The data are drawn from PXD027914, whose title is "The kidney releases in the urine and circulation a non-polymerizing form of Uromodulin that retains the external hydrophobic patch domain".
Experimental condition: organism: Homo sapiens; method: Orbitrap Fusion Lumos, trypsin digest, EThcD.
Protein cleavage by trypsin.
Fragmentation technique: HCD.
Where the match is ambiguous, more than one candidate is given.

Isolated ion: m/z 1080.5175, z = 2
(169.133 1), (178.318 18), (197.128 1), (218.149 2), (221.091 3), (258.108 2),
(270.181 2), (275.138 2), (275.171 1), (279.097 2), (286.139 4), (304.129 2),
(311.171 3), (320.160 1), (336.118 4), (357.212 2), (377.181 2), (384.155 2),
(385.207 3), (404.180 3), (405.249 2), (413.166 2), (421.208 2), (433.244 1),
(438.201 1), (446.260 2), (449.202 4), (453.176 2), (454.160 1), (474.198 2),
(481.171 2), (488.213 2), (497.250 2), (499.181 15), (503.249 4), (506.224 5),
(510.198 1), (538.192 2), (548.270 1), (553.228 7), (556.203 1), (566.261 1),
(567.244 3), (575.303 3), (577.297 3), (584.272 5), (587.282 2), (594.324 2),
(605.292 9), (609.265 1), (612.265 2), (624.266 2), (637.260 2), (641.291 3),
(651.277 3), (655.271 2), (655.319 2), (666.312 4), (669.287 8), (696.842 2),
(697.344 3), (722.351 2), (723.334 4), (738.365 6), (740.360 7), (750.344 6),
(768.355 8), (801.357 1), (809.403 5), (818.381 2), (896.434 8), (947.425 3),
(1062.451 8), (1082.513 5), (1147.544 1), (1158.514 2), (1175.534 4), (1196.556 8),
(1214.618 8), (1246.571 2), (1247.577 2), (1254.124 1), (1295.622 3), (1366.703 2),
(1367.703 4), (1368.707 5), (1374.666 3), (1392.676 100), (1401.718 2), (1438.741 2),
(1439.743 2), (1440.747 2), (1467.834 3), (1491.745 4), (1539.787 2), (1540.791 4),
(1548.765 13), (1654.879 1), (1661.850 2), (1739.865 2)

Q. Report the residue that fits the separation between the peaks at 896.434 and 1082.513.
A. The gap is 186.079, which matches tryptophan (W), residue mass 186.079.

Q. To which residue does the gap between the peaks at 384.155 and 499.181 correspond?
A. Difference 115.026, in line with aspartate (D) (residue mass 115.027).

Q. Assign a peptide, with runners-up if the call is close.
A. YGYDLGVPVNWSAYEDIAK
How sure: near certain
Also possible: none in contention

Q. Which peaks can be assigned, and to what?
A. 169.133 internal VP-CO, 197.128 internal VP, 218.149 y2, 221.091 b2, 270.181 internal LGV, 279.097 internal YD, 286.139 internal DLG, 311.171 internal PVN, 336.118 internal GYD, 384.155 b3, 385.207 internal DLGV, 446.260 y4, 449.202 internal GYDL, 481.171 b4-H2O, 497.250 internal PVNW, 499.181 b4, 575.303 y5, 584.272 a5, 612.265 b5, 641.291 a6, 651.277 b6-H2O, 655.319 internal PVNWSA, 669.287 b6, 696.842 y12^2, 697.344 y12^2 iso1, 738.365 y6, 740.360 a7, 750.344 b7-H2O, 768.355 b7, 809.403 y7, 896.434 y8, 1082.513 y9, 1196.556 y10, 1247.577 b11-NH3, 1295.622 y11, 1374.666 y12-H2O, 1392.676 y12, 1491.745 y13, 1548.765 y14, 1661.850 y15

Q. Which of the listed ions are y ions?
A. y2, y4, y5, y6, y7, y8, y9, y10, y11, y12, y13, y14 and y15.

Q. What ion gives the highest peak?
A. The peak at m/z 1392.676 is the ion y12, which here means the last 12 residues (PVNWSAYEDIAK), charge 1+.

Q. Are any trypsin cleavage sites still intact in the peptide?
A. There are none.